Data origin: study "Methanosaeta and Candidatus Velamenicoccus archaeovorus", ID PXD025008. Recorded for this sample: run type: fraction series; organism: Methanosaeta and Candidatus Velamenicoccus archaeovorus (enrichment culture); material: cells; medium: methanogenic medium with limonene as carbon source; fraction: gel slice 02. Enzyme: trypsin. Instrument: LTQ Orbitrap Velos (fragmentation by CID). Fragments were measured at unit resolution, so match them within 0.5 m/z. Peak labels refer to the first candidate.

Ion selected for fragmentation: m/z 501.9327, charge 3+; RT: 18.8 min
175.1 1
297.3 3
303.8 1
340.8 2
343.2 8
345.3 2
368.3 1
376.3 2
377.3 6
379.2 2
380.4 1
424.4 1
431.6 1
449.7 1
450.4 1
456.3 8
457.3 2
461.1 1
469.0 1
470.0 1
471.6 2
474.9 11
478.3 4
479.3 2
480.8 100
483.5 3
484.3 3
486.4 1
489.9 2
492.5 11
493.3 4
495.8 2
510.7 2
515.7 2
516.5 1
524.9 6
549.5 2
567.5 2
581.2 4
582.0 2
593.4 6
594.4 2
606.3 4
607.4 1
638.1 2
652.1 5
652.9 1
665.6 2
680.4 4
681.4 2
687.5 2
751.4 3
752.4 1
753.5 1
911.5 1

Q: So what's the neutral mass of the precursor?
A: 1502.776 Da [(m/z − 1.00728) × 3].

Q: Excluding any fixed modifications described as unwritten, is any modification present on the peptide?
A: Yes, oxidation on M7.

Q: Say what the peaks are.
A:
343.2 y3 +PAR
456.3 y4 +L
593.4 y5 +H
297.3 y5^2+
680.4 y6 +S
340.8 y6^2+
751.4 y7 +A
478.3 b5
606.3 b6 +Q
377.3 b7^2+ +M(ox)
524.9 b10^2+ +ASH
581.2 b11^2+ +L
515.7 b10-H2O^2+
457.3 y4 13C
479.3 b5 13C
594.4 y5 13C
607.4 b6 13C
681.4 y6 13C
752.4 y7 13C

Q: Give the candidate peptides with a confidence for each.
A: HAGVIQM(ox)ASHLPAR
Certainty: 0.99

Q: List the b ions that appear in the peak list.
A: b5, b6, b7, b10 and b11.

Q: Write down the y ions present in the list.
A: y3, y4, y5, y6 and y7.

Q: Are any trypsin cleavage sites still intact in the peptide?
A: Count: 0.